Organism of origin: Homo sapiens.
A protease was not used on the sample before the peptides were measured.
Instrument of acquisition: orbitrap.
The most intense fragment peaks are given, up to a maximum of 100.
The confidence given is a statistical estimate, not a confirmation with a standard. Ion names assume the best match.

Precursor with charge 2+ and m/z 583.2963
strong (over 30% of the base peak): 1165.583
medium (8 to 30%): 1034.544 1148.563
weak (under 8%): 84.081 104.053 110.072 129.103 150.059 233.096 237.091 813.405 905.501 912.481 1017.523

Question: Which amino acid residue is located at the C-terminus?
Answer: Methionine, symbol M.

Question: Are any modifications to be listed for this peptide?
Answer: No.

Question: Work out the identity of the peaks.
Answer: y1 = 150.059 | y2 = 237.091 | y7 = 905.501 | y8 = 1034.544 | y8-NH3 = 1017.523 | b6-NH3 = 813.405 | b7-NH3 = 912.481 | a2 = 233.096 | precursor = 1165.583 | imm. K-NH3 = 84.081 | imm. M = 104.053

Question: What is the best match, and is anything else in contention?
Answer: MERERKVSM, probability 99%